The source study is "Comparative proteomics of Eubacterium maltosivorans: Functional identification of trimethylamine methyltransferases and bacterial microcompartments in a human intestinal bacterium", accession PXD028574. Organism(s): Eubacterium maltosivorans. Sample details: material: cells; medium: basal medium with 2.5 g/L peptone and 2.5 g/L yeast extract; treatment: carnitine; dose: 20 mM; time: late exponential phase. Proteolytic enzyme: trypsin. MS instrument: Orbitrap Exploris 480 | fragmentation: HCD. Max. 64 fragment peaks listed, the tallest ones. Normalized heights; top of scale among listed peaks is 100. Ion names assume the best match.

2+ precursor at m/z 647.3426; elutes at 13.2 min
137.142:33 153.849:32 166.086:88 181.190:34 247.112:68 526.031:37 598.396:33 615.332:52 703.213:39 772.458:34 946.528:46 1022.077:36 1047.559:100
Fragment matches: 598.396 [y(6)], 772.458 [y(8) +SS], 946.528 [y(10) +SS], 1047.559 [y(11) +T], 247.112 [b(2) +VM(ox)]
Hits:
#1 VM(ox)TSSSSPGIALK - high
Modified residues: oxidation on M2; Monoisotopic mass: 1292.6646 Da; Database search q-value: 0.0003; Species: Eubacterium maltosivorans; Measured neutral mass: 1292.671 Da; Order taken from the database: V1-M2, P8-K13